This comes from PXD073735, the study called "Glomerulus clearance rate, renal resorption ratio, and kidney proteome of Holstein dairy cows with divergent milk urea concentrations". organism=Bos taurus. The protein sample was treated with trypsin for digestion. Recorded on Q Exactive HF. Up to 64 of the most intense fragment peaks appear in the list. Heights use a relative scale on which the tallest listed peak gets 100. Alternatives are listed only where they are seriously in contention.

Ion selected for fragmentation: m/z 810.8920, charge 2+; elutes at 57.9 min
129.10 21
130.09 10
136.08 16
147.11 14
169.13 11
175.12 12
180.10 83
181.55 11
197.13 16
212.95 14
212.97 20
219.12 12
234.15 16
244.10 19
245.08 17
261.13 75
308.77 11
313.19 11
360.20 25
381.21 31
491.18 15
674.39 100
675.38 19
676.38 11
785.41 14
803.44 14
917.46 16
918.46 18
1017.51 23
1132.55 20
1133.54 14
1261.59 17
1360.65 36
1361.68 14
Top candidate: IM(ox)VEDVDEPPVFSK (99%)
Calculated mass: 1619.7753 Da | Error: -3.6 ppm | Protein match: Cadherin-6 (CDH6, Q3SWX5) | Location: 372-385 | Taxon: Bos taurus | Neutral mass: 1619.769 Da | Residues whose order the peaks leave open: I1-M2, P9-V11
Annotated peaks: 129.10 (y1-H2O) | 130.09 (y1-NH3) | 147.11 (y1) | 197.13 (b2-CH4SO) | 234.15 (y2) | 245.08 (int(ED)) | 261.13 (b2) | 360.20 (b3) | 381.21 (y3) | 491.18 (int(M(ox)VED)) | 674.39 (y6) | 785.41 (y7-H2O) | 803.44 (y7) | 918.46 (y8) | 1017.51 (y9) | 1132.55 (y10) | 1261.59 (y11) | 1360.65 (y12)